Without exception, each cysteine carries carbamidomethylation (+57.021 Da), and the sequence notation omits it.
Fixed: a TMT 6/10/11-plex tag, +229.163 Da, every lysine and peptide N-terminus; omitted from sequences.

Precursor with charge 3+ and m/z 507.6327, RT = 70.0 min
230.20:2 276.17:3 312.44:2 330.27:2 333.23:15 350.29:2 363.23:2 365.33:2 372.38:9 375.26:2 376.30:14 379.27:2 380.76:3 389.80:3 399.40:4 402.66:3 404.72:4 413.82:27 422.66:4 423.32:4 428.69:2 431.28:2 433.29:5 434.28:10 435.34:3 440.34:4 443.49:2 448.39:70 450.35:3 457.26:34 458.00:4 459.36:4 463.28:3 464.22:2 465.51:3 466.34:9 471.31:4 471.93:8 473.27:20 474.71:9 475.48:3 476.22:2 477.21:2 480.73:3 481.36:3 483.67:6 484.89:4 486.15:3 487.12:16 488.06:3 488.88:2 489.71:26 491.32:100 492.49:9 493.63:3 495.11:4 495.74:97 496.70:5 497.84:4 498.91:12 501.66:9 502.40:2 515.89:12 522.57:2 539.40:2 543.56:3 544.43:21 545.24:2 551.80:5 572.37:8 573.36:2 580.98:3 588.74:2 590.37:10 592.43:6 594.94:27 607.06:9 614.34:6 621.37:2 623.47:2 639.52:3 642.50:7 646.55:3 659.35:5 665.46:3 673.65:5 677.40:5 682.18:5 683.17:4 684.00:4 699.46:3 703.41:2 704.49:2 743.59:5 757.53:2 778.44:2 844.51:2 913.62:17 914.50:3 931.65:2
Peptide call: LVTVTTSVGTGTR 99%
Modifications: only the fixed ones | Error: -0.7 ppm | Explained intensity: 47% | Bond coverage: 9 of 12 | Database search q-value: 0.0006 | Source protein: Tuberin (TSC2, P49815) | Organism: Homo sapiens
Labelled peaks: y_2 at 276.17 | y_3 at 333.23 | y_4 at 434.28 | y_5 at 491.32 | y_6 at 590.37 | y_7 at 677.40 | y_8 at 778.44 | y_10²⁺ at 489.71 | b_4 at 642.50 | b_5 at 743.59 | b_5²⁺ at 372.38 | b_7²⁺ at 466.34 | b_8²⁺ at 515.89 | b_9²⁺ at 544.43 | b_10²⁺ at 594.94 | y_5-H2O at 473.27 | y_6-H2O at 572.37 | b_6-H2O²⁺ at 413.82 | b_7-H2O at 913.62 | b_7-H2O²⁺ at 457.26 | parent-H2O³⁺ at 501.66 | y_4+i at 435.34 | y_5+i at 492.49 | y_6-H2O+i at 573.36 | b_7-H2O+i at 914.50

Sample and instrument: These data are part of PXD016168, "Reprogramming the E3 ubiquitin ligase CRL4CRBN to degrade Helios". Organism of origin: Homo sapiens. Conditions of this sample: run type: fraction series; strain: Jurkat; material: cells; health: T-cell acute lymphoblastic leukemia cell line; time: 4 hours; tmt channels: vehicle (DMSO) x3, ALV1 1 µM, ALV2 1 µM; fraction: 15. Digestion was done with trypsin. The fragmentation method was CID, and the measurements were made on Orbitrap Fusion Lumos. MS2 resolution: low (0.5 m/z tolerance).